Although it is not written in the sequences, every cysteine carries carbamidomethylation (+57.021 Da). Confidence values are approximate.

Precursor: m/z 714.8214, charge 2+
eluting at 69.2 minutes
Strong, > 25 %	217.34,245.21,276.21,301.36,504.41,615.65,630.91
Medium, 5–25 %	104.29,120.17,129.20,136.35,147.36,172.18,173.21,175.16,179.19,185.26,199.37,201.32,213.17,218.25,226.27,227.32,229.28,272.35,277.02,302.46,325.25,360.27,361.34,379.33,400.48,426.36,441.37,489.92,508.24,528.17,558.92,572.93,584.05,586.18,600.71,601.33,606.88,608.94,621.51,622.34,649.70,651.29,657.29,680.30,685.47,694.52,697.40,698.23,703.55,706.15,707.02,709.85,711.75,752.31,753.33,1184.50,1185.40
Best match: MLDEGMMLEGFR (99%)
Precursor mass error: +2.5 ppm | Explained intensity: 28% | Neutral mass: 1427.628 Da | Order not fixed by the main ion series: M1-L2, E4-M6, G10-F11
Annotation:
120.17	immonium F
175.16	y1
217.34	a2
245.21	b2
360.27	b3
379.33	y3
508.24	y4
528.17	b5-H2O
621.51	y5
622.34	y5 isotope
706.15	precursor-H2O^2+
752.31	y6
753.33	y6 isotope
1184.50	y10
1185.40	y10 isotope

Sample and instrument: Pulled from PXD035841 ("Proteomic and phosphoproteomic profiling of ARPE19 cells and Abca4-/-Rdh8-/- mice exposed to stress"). The study covers Homo sapiens and Mus musculus. Sample details: genotype: Abca4-/-Rdh8-/- double knockout; material: retina. Digest: trypsin. Peptides were fragmented with HCD and the spectra were recorded on Orbitrap Fusion Lumos. Fragment masses are of low resolution, good to about 0.5 m/z.